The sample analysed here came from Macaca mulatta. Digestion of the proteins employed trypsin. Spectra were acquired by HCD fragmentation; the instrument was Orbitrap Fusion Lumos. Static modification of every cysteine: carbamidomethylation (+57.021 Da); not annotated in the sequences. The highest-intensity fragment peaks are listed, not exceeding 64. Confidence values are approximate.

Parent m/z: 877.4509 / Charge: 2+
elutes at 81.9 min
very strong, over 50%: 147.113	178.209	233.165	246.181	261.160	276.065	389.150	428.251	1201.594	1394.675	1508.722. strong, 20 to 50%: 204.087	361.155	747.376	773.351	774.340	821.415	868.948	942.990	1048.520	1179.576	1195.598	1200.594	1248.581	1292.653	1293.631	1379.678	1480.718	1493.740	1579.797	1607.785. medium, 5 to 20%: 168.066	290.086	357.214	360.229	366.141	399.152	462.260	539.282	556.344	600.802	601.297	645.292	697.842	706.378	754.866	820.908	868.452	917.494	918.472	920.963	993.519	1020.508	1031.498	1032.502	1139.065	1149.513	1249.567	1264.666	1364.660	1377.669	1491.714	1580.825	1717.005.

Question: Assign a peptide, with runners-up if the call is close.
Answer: LFVTNGERMPFSEVK 0.99

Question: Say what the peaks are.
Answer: b13+ 1508.722; b2+ 261.160; a2+ 233.165; y12+ 1394.675; y2+ 246.181; y1+ 147.113; b9+ 1048.520; y13+ 1493.740; y11+ 1293.631; b14+ 1607.785; y13++ 747.376; prec-NH3++ 868.948; y10+ 1179.576; b12+ 1379.678; a14+ 1579.797; b11+ 1292.653; a13+ 1480.718; y6+ 706.378; y4+ 462.260; b8+ 917.494; b3+ 360.229; y12++ 697.842; y8+ 993.519; prec-H2O++ 868.452; y3-H2O+ 357.214; y14++ 820.908; b13++ 754.866; b9-NH3+ isotope 1032.502; b9-NH3+ 1031.498

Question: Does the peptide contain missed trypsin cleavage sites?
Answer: The enzyme failed to cut after R8, giving a count of 1.